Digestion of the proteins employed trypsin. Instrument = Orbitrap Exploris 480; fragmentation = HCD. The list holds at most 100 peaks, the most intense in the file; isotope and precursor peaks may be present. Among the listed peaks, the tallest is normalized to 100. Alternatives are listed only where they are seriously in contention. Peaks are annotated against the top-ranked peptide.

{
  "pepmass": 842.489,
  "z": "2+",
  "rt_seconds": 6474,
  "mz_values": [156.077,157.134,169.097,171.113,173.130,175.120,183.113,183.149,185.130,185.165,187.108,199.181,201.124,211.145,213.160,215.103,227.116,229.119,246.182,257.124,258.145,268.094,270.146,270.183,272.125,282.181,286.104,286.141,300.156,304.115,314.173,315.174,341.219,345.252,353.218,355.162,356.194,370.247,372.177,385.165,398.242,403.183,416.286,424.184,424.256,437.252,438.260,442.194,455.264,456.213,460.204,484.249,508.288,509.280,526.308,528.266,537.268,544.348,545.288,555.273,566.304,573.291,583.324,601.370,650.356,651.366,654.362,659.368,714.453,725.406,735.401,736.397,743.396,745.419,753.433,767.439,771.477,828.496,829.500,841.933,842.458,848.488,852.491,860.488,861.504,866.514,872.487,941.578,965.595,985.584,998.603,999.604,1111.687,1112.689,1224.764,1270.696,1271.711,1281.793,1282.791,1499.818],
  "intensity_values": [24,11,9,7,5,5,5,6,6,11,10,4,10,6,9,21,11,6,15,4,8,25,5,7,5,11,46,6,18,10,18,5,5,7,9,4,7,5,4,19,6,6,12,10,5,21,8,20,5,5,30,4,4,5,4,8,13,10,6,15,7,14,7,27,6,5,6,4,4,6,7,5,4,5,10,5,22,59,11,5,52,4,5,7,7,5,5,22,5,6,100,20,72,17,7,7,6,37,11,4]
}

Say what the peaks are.
y2 +VK 246.182
y3 +V 345.252
y4 +A 416.286
y5 +Q 544.348
y6 +G 601.370
y7 +I 714.453
y8 +G 771.477
y9 +G 828.496
y10 +L 941.578
y11 +G 998.603
y12 +I 1111.687
y13 +I 1224.764
y14 +G 1281.793
b3 +DST 304.115
b4 +V 403.183
b5 +G 460.204
b6 +I 573.291
b8 +IG 743.396
b3-H2O 286.104
b5-H2O 442.194
b6-H2O 555.273
internal GI 171.113
internal TV-CO 173.130
internal TV-H2O 183.113
internal TV 201.124
internal GQA 257.124
internal TVG 258.145
internal VGI 270.183
internal GIIG 341.219
internal GIGQ 356.194
internal QAVV 398.242
y9 iso1 829.500
y11 iso1 999.604
y12 iso1 1112.689
y14 iso1 1282.791

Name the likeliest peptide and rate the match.
DSTVGIIGLGGIGQAVVK (99%)

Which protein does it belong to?
Glyoxylate reductase/hydroxypyruvate reductase (A0A8R1WG92), residues 192 to 209; it is shared, with other genes numbering 1.